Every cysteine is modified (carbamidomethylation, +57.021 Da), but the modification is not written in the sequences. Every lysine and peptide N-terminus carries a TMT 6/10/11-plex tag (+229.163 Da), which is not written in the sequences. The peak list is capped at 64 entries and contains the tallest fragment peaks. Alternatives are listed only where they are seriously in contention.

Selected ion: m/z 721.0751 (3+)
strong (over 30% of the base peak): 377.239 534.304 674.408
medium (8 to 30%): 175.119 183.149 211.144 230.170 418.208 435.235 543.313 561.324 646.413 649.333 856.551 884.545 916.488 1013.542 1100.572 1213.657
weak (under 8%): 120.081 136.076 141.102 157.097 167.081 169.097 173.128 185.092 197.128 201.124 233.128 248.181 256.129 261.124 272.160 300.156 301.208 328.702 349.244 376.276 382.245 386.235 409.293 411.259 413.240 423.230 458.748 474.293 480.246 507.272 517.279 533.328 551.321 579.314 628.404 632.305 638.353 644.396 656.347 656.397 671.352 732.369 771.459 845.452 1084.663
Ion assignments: y1 175.12; y3 435.24; y4 534.30; y5 649.33; b1 377.24; b2 474.29; b3 561.32; b4 674.41; b5 771.46; b6 884.55; b8 1084.66; y3-17 418.21; y4-17 517.28; y5-17 632.31; y6-64 732.37; y7-64 845.45; y8-64 916.49; y9-64 1013.54; y10-64 1100.57; y11-64 1213.66; b3-18 543.31; b4-18 656.40; a1 349.24; a3 533.33; a4 646.41; a6 856.55; int(PA-28) 141.10; int(PS-28) 157.10; int(PS-18) 167.08; int(PA) 169.10; int(SL-28) 173.13; int(LP-28) 183.15; int(PS) 185.09; int(VP) 197.13; int(SL) 201.12; int(LP) 211.14; int(PY-28) 233.13; int(SPA) 256.13; int(PY) 261.12; int(SLPI) 411.26; imm(F) 120.08; imm(Y) 136.08; whole tag 230.17
Peptide: FPSLPILSPALM(ox)DVPYR
Probability: 75%
Close rivals: FPSLPILSP(ox)ALMDVPYR - 15%
From protein: Glycogen debranching enzyme (AGL, P35573)
Location: 1053-1069
Organism: Homo sapiens

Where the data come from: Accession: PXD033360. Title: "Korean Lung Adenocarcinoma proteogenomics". The specimen is from Homo sapiens. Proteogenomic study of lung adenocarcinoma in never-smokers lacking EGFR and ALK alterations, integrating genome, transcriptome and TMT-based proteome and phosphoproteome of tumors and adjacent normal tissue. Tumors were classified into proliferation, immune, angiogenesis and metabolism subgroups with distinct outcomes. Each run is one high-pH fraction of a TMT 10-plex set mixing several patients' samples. Conditions of this sample: material: lung tissue; clinical group: never-smoker lung adenocarcinoma without EGFR or ALK alteration; extract: tryptic peptides, high-pH reversed-phase fraction, global proteome; fraction: 6. Proteolysis was carried out with trypsin. Instrument: Q Exactive (fragmentation by HCD).